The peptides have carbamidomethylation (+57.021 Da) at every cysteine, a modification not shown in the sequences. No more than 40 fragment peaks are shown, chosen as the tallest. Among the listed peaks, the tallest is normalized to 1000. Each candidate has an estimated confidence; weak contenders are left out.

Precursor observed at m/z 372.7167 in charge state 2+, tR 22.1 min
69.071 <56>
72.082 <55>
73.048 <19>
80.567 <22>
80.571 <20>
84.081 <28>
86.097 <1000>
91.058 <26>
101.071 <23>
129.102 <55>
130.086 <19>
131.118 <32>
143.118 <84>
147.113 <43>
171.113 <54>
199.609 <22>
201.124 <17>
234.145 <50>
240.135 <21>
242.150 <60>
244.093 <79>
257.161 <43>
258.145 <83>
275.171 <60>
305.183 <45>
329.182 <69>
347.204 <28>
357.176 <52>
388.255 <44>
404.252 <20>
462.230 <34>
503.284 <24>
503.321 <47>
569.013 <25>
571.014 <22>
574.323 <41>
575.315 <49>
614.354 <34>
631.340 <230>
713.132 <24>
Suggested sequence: IGADIQK
Certainty: medium, 70%
Alternative assignments: LGADLQK (very low, 25%)
I/L variants: identical fragment masses.
Neutral mass: 743.419 Da
Labelled peaks, taking the likeliest candidate: 84.081 imm. K-NH3, 86.097 imm. L/I, 101.071 imm. Q, 129.102 y1-H2O, 130.086 y1-NH3, 143.118 a2, 147.113 y1, 171.113 b2, 242.150 b3, 244.093 int. GAD, 257.161 y2-H2O, 258.145 y2-NH3, 275.171 y2, 329.182 a4, 357.176 b4, 388.255 y3, 503.284 y4, 574.323 y5, 631.340 y6

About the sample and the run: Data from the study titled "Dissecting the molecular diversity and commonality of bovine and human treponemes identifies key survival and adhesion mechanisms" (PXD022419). Sample conditions: organism: Treponema phagedenis; material: cell pellet. Protein cleavage by trypsin. Analysis was carried out on Q Exactive.